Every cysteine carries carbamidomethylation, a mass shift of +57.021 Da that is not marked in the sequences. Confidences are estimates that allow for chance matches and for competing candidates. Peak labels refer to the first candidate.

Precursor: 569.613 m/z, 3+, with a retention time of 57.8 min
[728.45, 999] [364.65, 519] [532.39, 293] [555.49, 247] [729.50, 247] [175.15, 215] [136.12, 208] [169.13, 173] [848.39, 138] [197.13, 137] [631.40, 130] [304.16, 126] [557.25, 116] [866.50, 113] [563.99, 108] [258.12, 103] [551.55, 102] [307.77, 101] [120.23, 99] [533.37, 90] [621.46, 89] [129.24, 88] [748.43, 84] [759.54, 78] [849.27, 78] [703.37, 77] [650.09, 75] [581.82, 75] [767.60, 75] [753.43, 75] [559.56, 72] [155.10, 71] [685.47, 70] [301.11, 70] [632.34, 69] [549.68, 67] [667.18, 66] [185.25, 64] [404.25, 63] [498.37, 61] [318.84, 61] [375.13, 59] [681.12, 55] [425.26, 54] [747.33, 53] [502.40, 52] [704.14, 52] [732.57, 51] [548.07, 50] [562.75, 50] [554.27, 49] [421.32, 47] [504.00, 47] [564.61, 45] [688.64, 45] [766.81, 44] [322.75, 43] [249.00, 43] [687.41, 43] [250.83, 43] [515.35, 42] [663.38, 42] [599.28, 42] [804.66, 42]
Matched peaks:
175.15,y1
304.16,y2
532.39,y4
631.40,y5
728.45,y6
364.65,y6^2+
129.24,b2
301.11,b4
703.37,b8
866.50,b9
515.35,y4-NH3
551.55,y9-H2O^2+
848.39,b9-H2O
563.99,precursor-H2O^3+
136.12,imm. Y
533.37,y4 isotope
632.34,y5 isotope
729.50,y6 isotope
849.27,b9-H2O isotope
Top hit: GAATGETDYIPVVEER - 99%
Formula: C73H115N19O28
Calculated monoisotopic mass: 1705.8159 Da
Share of listed intensity explained: 54%
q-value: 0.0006
Order not fixed by the main ion series: G1-A2, A3-T4, G5-D8, V13-E14

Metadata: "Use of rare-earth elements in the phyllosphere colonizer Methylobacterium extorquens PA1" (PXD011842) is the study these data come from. Species: Methylorubrum extorquens PA1. The proteins had been digested by trypsin. MS/MS on Orbitrap Fusion, fragmentation by HCD. MS2 resolution: low (0.5 m/z tolerance).